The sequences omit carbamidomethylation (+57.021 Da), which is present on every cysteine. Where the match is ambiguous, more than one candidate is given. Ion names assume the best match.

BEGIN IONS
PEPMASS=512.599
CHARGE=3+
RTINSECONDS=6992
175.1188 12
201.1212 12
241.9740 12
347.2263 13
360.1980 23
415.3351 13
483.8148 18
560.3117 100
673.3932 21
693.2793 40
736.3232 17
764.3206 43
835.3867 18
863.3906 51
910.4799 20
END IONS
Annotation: 175.1188 is y1, 360.1980 is y3, 560.3117 is y5, 673.3932 is y6, 693.2793 is b5, 764.3206 is b6, 863.3906 is b7, 736.3232 is a6, 835.3867 is a7, 201.1212 is internal IS
Best match: DREYEAVISLGQR (prob. 0.99)
Modified residues: none
Observed mass: 1534.775 Da

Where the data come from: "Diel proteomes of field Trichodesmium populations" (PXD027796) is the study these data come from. The sample: organism: Trichodesmium; material: colonies of mixed morphology; setting: open ocean surface, subtropical Atlantic; extract: SDS protein extract, tryptic digest. Digestion enzyme: trypsin. The peptides were measured on Q Exactive HF.